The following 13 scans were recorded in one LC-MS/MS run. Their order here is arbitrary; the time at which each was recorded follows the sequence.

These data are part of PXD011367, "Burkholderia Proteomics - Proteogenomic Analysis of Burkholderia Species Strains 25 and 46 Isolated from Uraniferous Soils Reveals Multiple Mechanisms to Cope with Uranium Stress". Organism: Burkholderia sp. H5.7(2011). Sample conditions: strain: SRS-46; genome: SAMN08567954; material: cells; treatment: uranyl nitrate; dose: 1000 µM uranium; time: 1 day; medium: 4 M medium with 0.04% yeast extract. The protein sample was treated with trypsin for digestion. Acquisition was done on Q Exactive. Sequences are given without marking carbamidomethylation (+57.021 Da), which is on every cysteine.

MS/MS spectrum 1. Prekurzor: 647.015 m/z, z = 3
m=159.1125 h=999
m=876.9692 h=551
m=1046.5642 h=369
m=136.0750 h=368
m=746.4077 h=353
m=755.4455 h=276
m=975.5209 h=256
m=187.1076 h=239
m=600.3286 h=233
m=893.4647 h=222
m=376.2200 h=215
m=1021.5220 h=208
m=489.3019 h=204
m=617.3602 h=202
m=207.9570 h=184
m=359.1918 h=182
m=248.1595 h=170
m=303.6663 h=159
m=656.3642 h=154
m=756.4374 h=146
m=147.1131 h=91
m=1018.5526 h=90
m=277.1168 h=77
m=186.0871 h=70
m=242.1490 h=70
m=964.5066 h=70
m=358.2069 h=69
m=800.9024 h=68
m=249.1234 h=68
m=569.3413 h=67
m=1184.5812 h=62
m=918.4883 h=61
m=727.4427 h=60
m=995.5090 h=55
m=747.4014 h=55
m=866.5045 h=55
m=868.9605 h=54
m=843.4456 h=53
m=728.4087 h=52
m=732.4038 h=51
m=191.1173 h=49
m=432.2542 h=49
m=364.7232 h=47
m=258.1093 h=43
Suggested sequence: SVAERIVYGAFEQIQTK (very high, 99%)
Annotated peaks: a2 159.1125, y15++ 876.9692, b10 1046.5642, immonium Y 136.0750, y6 746.4077, b7 755.4455, b9 975.5209, b2 187.1076, y5-NH3 600.3286, y7 893.4647, y3 376.2200, y9 1021.5220, y4 489.3019, y5 617.3602, y3-NH3 359.1918, y2 248.1595, b6 656.3642, y1 147.1131, FE internal 277.1168, QI internal 242.1490, y8 964.5066, y3-H2O 358.2069, FE-CO internal 249.1234, y10 1184.5812, b8 918.4883, a7 727.4427, EQ internal 258.1093
RT (min): 52.5

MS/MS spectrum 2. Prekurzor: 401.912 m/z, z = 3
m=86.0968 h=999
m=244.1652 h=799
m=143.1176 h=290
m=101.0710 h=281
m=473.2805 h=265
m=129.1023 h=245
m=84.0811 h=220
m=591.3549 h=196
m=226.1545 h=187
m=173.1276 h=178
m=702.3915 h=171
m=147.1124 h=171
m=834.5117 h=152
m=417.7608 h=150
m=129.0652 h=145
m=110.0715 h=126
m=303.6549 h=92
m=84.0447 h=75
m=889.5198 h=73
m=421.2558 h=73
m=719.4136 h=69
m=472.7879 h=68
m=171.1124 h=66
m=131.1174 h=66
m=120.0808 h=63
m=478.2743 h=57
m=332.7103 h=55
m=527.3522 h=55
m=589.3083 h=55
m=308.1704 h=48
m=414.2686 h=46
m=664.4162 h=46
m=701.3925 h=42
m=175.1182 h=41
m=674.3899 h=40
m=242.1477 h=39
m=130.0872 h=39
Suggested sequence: AGLQGLHIGIPK (very high, 99%)
Annotated peaks: immonium L/I 86.0968, y2 244.1652, GL-CO internal 143.1176, a2 101.0710, y9-NH3++ 473.2805, y1-H2O 129.1023, immonium K-NH3 84.0811, y2-H2O 226.1545, y1 147.1124, y8 834.5117, y8++ 417.7608, b2 129.0652, immonium H 110.0715, immonium Q-NH3 84.0447, GLHI internal 421.2558, GL internal 171.1124, y6++ 332.7103, y5 527.3522, GLH internal 308.1704, y4 414.2686, y6 664.4162, b3 242.1477, y1-NH3 130.0872
RT (min): 40.6

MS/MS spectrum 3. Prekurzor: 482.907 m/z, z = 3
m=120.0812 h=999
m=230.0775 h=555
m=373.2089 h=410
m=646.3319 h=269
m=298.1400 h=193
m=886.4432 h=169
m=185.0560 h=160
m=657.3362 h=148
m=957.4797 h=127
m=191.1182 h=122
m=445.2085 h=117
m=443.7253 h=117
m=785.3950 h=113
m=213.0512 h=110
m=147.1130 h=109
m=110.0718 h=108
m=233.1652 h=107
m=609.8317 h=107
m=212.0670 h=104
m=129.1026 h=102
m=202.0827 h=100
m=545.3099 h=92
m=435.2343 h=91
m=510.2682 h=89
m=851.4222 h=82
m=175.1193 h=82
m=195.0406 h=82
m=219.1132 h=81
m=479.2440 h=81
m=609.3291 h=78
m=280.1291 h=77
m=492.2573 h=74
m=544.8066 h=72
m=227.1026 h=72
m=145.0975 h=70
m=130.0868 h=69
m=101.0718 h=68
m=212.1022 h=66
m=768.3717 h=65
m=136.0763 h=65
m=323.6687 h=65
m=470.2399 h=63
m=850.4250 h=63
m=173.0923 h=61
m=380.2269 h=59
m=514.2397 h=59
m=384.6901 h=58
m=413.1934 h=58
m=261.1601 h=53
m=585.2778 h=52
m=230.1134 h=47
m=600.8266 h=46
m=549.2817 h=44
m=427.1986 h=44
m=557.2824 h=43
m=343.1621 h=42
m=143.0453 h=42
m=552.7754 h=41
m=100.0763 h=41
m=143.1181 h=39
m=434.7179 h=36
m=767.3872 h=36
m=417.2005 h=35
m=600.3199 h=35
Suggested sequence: DNLFATQFHPEK (very high, 99%)
Annotated peaks: immonium F 120.0812, b2 230.0775, y3 373.2089, y7 886.4432, y5 657.3362, y8 957.4797, FA-CO internal 191.1182, y7++ 443.7253, y6 785.3950, b2-NH3 213.0512, y1 147.1130, immonium H 110.0718, LF-CO internal 233.1652, b2-H2O 212.0670, y1-H2O 129.1026, a2 202.0827, y4 510.2682, FA internal 219.1132, y8++ 479.2440, y4-H2O 492.2573, PE internal 227.1026, AT-CO internal 145.0975, y1-NH3 130.0868, immonium Q 101.0718, TQ-H2O internal 212.1022, y6-NH3 768.3717, y8-H2O++ 470.2399, AT internal 173.0923, TQFH internal 514.2397, y6-NH3++ 384.6901, QFH internal 413.1934, LF internal 261.1601, TQ internal 230.1134, y10-H2O++ iso1 600.8266, b3 343.1621, y9++ 552.7754, y7-H2O++ 434.7179, y6-H2O 767.3872, y10-H2O++ 600.3199
Probable second peptide in the scan: LGFPNPYR [z=2] - y1 175.1193, y3 435.2343, y4 549.2817, y5 646.3319, y7 850.4250
RT (min): 36.1

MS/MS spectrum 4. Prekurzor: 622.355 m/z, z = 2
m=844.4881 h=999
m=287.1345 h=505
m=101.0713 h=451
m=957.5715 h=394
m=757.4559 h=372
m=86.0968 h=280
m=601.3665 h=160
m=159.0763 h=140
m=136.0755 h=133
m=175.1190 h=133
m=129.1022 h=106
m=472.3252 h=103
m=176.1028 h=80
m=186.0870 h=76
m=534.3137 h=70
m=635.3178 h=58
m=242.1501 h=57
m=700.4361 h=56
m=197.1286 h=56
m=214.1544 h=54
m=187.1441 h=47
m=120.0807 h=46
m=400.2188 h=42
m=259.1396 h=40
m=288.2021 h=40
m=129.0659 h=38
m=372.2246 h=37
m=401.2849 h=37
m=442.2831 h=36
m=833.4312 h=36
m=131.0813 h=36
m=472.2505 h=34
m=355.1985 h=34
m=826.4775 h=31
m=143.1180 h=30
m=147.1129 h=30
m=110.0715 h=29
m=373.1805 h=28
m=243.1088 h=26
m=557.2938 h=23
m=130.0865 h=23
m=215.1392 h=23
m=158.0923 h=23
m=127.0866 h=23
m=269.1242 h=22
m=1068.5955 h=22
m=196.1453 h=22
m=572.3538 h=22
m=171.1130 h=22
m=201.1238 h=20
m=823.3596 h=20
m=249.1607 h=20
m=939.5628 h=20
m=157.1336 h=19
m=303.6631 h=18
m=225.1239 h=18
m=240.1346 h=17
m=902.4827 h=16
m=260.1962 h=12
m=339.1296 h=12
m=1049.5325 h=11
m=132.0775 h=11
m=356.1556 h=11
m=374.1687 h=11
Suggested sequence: TGQISGVEALIR (very high, 99%)
Annotated peaks: y8 844.4881, b3 287.1345, immonium Q 101.0713, y9 957.5715, y7 757.4559, immonium L/I 86.0968, y5 601.3665, b2 159.0763, y1 175.1190, y4 472.3252, GQ internal 186.0870, y10-H2O++ 534.3137, QI internal 242.1501, y6 700.4361, QI-CO internal 214.1544, b4 400.2188, a3 259.1396, y2 288.2021, a4 372.2246, y3 401.2849, a2 131.0813, y8-H2O 826.4775, y1-NH3 158.0923, b3-H2O 269.1242, y10-NH3 1068.5955, IS internal 201.1238, y9-H2O 939.5628
RT (min): 40.0

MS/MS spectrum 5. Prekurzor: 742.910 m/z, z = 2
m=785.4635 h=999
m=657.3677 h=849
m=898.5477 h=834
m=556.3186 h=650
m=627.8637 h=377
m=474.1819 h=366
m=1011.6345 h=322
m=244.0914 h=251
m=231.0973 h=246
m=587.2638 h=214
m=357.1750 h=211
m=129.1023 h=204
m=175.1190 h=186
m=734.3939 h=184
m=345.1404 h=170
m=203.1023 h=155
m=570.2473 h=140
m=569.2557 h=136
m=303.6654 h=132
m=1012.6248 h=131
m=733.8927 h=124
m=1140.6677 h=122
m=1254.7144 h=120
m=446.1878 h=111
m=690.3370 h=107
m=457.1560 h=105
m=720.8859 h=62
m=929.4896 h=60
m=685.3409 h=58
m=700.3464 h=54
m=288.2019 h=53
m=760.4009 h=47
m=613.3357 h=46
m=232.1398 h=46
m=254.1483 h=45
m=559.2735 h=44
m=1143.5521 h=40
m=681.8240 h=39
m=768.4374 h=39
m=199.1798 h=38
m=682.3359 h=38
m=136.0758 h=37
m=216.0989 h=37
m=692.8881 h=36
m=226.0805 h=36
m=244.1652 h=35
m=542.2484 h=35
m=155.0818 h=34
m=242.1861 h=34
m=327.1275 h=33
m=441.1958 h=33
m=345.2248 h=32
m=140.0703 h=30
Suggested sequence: TENELLKTPNLGR (very high, 99%)
Annotated peaks: y7 785.4635, y6 657.3677, y8 898.5477, y5 556.3186, y11++ 627.8637, b4 474.1819, y9 1011.6345, EN internal 244.0914, b2 231.0973, b5 587.2638, NEL internal 357.1750, y1 175.1190, parent-NH3++ 734.3939, b3 345.1404, a2 203.1023, b5-NH3 570.2473, b5-H2O 569.2557, parent-H2O++ 733.8927, y10 1140.6677, y11 1254.7144, a4 446.1878, b4-NH3 457.1560, b8 929.4896, b6 700.3464, y2 232.1398, a5 559.2735, y7-NH3 768.4374, b6-H2O 682.3359, EN-CO internal 216.0989, EN-H2O internal 226.0805, LK internal 242.1861, b3-H2O 327.1275, y3 345.2248
RT (min): 33.1

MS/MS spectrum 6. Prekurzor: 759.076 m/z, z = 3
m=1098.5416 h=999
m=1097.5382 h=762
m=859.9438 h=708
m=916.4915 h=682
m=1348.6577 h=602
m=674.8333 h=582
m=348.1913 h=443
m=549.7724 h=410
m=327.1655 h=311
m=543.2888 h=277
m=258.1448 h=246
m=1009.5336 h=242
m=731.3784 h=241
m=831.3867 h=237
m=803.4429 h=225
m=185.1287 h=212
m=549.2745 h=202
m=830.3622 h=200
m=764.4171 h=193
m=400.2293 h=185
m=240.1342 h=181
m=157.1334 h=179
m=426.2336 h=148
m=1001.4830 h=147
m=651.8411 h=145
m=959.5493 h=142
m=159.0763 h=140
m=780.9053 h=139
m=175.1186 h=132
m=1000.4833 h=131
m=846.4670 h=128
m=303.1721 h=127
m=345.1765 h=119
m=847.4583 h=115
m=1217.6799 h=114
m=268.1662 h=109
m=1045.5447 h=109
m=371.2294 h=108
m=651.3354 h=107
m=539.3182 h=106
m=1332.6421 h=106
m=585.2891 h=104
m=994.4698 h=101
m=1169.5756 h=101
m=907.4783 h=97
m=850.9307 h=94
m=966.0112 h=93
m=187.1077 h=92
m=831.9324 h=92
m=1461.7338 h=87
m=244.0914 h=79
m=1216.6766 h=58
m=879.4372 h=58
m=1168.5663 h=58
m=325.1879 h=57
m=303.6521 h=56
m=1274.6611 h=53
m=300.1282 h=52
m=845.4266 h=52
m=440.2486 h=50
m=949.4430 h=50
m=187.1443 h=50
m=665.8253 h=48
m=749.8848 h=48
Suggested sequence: TGVSVLGTVLPEKDDHNLPGAR (very high, 99%)
Annotated peaks: y16++ 859.9438, y17++ 916.4915, y12 1348.6577, y12++ 674.8333, b4-H2O 327.1655, b3 258.1448, y19++ 1009.5336, y13++ 731.3784, y7 764.4171, y4 400.2293, b3-H2O 240.1342, b5-H2O 426.2336, b2 159.0763, y14++ 780.9053, y1 175.1186, b4 345.1765, LPG internal 268.1662, VLGT internal 371.2294, b6-H2O 539.3182, y9 994.4698, y17-H2O++ 907.4783, y16-H2O++ 850.9307, y18++ 966.0112, VS internal 187.1077, y13 1461.7338, y8 879.4372, NLP internal 325.1879, y12-H2O++ 665.8253
RT (min): 40.0

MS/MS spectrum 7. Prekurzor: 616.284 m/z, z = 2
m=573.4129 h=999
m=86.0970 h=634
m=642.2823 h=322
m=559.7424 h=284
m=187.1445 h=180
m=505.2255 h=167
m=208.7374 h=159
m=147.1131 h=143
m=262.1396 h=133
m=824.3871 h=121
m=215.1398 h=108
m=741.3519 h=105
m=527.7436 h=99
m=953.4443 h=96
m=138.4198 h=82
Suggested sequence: ITEM[Oxidation]VHNEDK (very high, 99%)
Annotated peaks: immonium L/I 86.0970, y5 642.2823, y9++ 559.7424, a2 187.1445, y4 505.2255, y1 147.1131, y2 262.1396, y7-CH4SO 824.3871, b2 215.1398, y6 741.3519, y9-CH4SO++ 527.7436
RT (min): 19.3

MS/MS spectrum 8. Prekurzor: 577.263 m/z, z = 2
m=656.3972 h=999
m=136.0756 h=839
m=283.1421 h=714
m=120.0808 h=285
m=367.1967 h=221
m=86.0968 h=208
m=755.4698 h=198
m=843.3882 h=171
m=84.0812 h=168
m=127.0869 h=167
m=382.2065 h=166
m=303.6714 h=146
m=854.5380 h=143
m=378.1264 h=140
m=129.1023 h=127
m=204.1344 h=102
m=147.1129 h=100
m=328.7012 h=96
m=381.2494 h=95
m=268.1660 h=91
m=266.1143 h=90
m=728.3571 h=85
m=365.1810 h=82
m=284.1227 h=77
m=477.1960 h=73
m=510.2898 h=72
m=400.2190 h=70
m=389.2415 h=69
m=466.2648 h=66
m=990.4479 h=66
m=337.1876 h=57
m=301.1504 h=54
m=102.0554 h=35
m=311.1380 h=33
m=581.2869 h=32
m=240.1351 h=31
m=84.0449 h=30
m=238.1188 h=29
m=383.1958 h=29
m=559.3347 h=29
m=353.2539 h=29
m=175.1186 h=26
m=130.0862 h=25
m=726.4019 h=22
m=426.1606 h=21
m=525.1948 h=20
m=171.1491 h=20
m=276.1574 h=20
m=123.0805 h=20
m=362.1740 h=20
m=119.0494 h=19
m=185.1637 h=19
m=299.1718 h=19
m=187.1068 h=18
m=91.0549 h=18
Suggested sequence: YFDFDVYGK (very high, 99%)
Annotated peaks: immonium Y 136.0756, a2 283.1421, immonium F 120.0808, y3 367.1967, y7 843.3882, immonium K-NH3 84.0812, DFD internal 378.1264, y1-H2O 129.1023, y2 204.1344, y1 147.1129, y6 728.3571, DFDV internal 477.1960, y4 466.2648, y8 990.4479, b2 311.1380, y5 581.2869, y1-NH3 130.0862, b3 426.1606, FDFD internal 525.1948, y2-NH3 187.1068
RT (min): 69.6

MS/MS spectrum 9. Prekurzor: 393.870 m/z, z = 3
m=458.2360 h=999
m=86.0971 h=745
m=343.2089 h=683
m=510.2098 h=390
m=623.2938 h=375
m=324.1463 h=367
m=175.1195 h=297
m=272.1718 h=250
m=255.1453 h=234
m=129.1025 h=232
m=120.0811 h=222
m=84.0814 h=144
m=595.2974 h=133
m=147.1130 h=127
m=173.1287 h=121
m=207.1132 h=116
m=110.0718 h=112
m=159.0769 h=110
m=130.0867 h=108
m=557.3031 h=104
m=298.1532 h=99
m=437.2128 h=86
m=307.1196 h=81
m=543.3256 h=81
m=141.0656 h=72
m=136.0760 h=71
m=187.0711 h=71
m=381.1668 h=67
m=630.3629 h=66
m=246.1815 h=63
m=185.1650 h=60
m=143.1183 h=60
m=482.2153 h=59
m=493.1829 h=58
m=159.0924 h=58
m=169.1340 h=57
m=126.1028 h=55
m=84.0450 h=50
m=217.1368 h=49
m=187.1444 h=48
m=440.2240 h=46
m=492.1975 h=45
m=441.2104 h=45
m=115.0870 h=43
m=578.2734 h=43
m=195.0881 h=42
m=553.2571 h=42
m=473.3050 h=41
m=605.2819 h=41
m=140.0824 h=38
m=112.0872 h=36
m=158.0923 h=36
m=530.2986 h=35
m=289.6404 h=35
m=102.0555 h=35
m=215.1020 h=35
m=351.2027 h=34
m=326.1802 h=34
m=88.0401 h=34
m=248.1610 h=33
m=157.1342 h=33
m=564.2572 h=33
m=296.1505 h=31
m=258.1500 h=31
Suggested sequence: WHGEIVDAPR (very high, 99%)
Annotated peaks: y4 458.2360, immonium L/I 86.0971, y3 343.2089, b4 510.2098, b5 623.2938, b2 324.1463, y1 175.1195, y2 272.1718, y2-NH3 255.1453, a5 595.2974, immonium H 110.0718, GE-CO internal 159.0769, y5 557.3031, HGEI internal 437.2128, GE internal 187.0711, b3 381.1668, a4 482.2153, immonium W 159.0924, immonium E-H2O 84.0450, y4-H2O 440.2240, b4-H2O 492.1975, y4-NH3 441.2104, HG internal 195.0881, b5-H2O 605.2819, immonium R-NH3 112.0872, y1-NH3 158.0923, immonium E 102.0555, VD internal 215.1020, y3-NH3 326.1802, immonium D 88.0401, a2 296.1505
RT (min): 28.6

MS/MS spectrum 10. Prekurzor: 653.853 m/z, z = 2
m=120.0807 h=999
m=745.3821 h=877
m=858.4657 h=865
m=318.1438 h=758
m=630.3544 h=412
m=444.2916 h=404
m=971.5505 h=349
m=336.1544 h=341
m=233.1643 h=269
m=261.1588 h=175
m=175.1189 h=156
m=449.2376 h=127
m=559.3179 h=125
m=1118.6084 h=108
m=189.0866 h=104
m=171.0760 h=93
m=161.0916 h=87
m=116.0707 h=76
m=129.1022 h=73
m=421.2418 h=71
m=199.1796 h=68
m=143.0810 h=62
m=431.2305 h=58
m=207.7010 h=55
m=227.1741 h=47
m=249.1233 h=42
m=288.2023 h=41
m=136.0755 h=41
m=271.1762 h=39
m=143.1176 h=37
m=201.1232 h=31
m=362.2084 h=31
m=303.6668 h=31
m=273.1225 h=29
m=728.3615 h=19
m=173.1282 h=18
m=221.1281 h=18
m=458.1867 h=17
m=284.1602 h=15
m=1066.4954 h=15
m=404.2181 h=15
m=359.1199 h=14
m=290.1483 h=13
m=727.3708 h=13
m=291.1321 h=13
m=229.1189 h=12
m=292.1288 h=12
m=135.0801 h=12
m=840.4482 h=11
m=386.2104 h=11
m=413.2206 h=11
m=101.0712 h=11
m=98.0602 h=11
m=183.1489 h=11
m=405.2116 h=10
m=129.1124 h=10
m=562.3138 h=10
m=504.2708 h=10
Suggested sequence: STFLIDADGVLR (very high, 99%)
Annotated peaks: immonium F 120.0807, y7 745.3821, y8 858.4657, b3-H2O 318.1438, y6 630.3544, y4 444.2916, y9 971.5505, b3 336.1544, FL-CO internal 233.1643, FL internal 261.1588, y1 175.1189, b4 449.2376, y5 559.3179, y10 1118.6084, b2 189.0866, b2-H2O 171.0760, a2 161.0916, a4 421.2418, LI-CO internal 199.1796, b4-H2O 431.2305, LI internal 227.1741, TF internal 249.1233, y2 288.2023, y2-NH3 271.1762, ID-CO internal 201.1232, TFL internal 362.2084, y7-NH3 728.3615, TF-CO internal 221.1281, DADG internal 359.1199, y7-H2O 727.3708, ID internal 229.1189, y8-H2O 840.4482, immonium R 129.1124
RT (min): 46.4

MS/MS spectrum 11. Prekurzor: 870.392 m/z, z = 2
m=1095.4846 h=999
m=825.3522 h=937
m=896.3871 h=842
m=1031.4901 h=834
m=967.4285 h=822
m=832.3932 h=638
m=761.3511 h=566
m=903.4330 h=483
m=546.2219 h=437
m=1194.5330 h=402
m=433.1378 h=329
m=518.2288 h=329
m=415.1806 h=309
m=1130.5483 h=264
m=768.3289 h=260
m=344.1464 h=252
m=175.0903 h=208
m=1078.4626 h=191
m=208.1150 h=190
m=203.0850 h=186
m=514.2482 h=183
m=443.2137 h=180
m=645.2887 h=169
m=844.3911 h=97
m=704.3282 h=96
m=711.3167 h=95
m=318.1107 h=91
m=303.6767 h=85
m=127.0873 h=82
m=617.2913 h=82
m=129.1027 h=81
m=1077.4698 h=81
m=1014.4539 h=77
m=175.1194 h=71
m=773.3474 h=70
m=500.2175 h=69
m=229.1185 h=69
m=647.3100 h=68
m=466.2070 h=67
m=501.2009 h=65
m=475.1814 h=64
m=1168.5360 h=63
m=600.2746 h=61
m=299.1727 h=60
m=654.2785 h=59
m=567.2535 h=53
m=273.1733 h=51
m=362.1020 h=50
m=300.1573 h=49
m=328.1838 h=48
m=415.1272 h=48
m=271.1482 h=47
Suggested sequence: AMDDLVQAAGGGSTSGM[Oxidation]R (very high, 99%)
Annotated peaks: y12 1095.4846, y9 825.3522, y10 896.3871, y12-CH4SO 1031.4901, y11 967.4285, y10-CH4SO 832.3932, y9-CH4SO 761.3511, b5 546.2219, b4 433.1378, a5 518.2288, y13-CH4SO 1130.5483, y8 768.3289, DDL internal 344.1464, a2 175.0903, y12-NH3 1078.4626, b2 203.0850, DDLV internal 443.2137, b6 645.2887, b8 844.3911, y8-CH4SO 704.3282, y7 711.3167, b3 318.1107, a6 617.2913, y12-H2O 1077.4698, y1 175.1194, b7 773.3474, DL internal 229.1185, y7-CH4SO 647.3100, y4 466.2070, MDDL internal 475.1814, VQA internal 299.1727, y6 654.2785, y5 567.2535, MDD internal 362.1020, DLV internal 328.1838, b4-H2O 415.1272
RT (min): 34.0

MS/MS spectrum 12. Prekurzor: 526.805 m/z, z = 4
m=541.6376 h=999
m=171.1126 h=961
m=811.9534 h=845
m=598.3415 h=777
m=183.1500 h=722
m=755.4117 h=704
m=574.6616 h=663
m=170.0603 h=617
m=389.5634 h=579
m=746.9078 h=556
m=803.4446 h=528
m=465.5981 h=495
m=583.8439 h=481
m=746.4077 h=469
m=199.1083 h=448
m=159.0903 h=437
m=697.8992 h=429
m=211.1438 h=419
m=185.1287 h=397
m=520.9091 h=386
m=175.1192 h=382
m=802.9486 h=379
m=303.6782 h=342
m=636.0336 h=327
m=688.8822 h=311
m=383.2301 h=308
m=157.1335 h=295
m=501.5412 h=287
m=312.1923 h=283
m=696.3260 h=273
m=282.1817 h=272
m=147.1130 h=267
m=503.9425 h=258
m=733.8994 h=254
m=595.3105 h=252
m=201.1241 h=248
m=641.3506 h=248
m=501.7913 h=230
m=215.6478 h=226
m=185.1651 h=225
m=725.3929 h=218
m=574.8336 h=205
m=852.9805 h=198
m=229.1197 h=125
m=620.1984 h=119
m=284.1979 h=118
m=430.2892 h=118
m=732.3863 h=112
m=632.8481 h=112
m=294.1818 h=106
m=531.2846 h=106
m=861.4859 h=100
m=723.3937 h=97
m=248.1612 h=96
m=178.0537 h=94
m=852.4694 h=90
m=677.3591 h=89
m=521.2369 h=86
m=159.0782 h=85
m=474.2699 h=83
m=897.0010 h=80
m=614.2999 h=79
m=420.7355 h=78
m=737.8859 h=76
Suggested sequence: TPLAVLDLDGLRPTPDRVR (very high, 99%)
Annotated peaks: y14+++ 541.6376, a2 171.1126, y14++ 811.9534, y16+++ 598.3415, PL-CO internal 183.1500, y13++ 755.4117, y15+++ 574.6616, y10+++ 389.5634, y13-H2O++ iso1 746.9078, y14-NH3++ 803.4446, y12+++ 465.5981, y10++ 583.8439, y13-H2O++ 746.4077, b2 199.1083, y12++ 697.8992, PL internal 211.1438, LA internal 185.1287, y1 175.1192, y14-H2O++ 802.9486, y17+++ 636.0336, b4 383.2301, LA-CO internal 157.1335, y18++++ 501.5412, b3 312.1923, PLA internal 282.1817, y13+++ 503.9425, LD-CO internal 201.1241, y11++ 641.3506, y18++++ iso1 501.7913, y3++ 215.6478, y10-H2O++ 574.8336, y15-NH3++ 852.9805, LD internal 229.1197, a3 284.1979, y3 430.2892, y11-NH3++ 632.8481, b3-H2O 294.1818, y15++ 861.4859, y16++ 897.0010, y7++ 420.7355
RT (min): 43.9

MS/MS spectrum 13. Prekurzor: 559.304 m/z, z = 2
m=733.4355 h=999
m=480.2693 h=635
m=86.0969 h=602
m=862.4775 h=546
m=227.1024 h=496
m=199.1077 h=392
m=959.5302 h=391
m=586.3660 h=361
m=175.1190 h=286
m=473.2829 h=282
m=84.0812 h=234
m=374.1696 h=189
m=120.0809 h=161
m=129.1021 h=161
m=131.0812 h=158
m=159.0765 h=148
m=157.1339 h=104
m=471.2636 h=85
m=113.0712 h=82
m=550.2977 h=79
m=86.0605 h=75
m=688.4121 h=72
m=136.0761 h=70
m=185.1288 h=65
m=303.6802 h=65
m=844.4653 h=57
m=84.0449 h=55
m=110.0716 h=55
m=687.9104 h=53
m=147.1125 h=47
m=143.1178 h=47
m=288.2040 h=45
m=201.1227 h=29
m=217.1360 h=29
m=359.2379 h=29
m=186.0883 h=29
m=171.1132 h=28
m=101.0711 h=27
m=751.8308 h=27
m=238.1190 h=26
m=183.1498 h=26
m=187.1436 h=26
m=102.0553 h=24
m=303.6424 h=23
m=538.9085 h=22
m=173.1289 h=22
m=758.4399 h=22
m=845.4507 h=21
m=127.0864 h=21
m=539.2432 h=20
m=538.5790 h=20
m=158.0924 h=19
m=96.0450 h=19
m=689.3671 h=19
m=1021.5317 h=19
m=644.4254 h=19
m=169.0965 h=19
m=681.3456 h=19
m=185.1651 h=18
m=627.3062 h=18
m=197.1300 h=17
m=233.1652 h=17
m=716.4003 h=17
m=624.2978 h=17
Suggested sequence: GTPEFLNALR (very high, 99%)
Annotated peaks: y6 733.4355, y8++ 480.2693, immonium L/I 86.0969, y7 862.4775, PE internal 227.1024, TP internal 199.1077, y8 959.5302, y5 586.3660, y1 175.1190, y4 473.2829, PEF internal 374.1696, immonium F 120.0809, a2 131.0812, b2 159.0765, AL-CO internal 157.1339, y8-H2O++ 471.2636, parent-H2O++ 550.2977, AL internal 185.1288, y7-H2O 844.4653, immonium E-H2O 84.0449, y2 288.2040, y3 359.2379, NA internal 186.0883, TP-CO internal 171.1132, b3-H2O 238.1190, immonium E 102.0553, y7-NH3 845.4507, y1-NH3 158.0924
RT (min): 41.7